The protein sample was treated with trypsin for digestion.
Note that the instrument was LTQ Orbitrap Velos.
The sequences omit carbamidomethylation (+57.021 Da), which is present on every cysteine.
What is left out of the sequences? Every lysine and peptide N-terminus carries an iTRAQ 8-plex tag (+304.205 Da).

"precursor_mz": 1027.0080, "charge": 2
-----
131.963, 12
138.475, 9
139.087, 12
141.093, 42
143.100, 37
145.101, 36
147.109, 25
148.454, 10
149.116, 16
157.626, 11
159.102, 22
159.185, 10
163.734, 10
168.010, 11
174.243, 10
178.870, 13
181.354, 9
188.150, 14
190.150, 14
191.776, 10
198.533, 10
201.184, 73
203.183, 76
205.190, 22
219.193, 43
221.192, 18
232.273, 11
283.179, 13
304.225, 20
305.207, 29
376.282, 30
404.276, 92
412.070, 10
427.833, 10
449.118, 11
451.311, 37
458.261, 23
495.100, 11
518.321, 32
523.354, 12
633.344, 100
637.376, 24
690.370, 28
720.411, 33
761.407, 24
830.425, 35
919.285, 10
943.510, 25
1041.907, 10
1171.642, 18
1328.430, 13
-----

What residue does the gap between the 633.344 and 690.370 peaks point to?
Measured gap 57.026 versus residue mass 57.021: a match to glycine (G).

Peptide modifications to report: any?
Yes. Mods: phosphorylation on S6 and oxidation on M10.

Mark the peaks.
451.311  y1
637.376  y3
404.276  b1
518.321  b2
633.344  b3
690.370  b4
761.407  b5
720.411  y4-CH4SO
830.425  b6-H3PO4
943.510  b7-H3PO4
1171.642  b9-H3PO4
376.282  a1
305.207  cleaved tag

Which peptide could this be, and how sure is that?
VNDGAS(ph)LLDM(ox)GEK, 99%

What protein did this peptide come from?
Uncharacterized protein (PTTT1_LOCUS11819, A0A8J9S1M2), residues 533 to 545.

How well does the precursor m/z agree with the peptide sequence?
The calculated m/z is 1027.0103, so the error is -2.2 ppm.